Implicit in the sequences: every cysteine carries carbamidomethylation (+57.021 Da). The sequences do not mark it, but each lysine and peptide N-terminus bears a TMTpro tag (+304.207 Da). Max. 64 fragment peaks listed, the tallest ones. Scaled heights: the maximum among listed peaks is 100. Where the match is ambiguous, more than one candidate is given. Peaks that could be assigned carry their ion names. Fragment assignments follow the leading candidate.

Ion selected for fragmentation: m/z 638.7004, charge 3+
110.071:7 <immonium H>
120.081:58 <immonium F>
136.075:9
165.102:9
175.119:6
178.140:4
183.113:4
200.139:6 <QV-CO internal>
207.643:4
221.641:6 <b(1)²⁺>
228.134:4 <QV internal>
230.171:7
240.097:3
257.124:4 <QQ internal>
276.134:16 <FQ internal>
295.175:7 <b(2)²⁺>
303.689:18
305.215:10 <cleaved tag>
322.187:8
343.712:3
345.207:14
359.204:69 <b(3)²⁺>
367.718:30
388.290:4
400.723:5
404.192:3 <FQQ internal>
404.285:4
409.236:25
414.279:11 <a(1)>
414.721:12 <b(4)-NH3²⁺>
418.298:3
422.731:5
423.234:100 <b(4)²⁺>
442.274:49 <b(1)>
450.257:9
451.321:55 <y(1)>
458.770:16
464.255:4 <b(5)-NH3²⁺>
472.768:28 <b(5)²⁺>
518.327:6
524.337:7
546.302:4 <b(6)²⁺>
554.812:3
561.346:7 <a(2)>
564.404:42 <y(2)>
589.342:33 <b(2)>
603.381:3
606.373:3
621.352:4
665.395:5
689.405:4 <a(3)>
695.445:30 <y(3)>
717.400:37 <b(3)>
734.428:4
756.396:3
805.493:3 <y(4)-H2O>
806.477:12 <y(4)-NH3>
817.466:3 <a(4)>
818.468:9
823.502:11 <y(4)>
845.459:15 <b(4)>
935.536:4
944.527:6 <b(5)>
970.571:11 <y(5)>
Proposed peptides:
  HFQQVFQMLK (0.99)
Mods: only the fixed ones; Calculated monoisotopic mass: 1913.0843 Da; Taxon: Homo sapiens; Observed mass: 1913.079 Da; Residues whose order the peaks leave open: none

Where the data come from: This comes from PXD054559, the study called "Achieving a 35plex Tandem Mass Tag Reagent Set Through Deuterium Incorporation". The sample is from Homo sapiens. Protease for the digest: trypsin. Fragmentation used: HCD.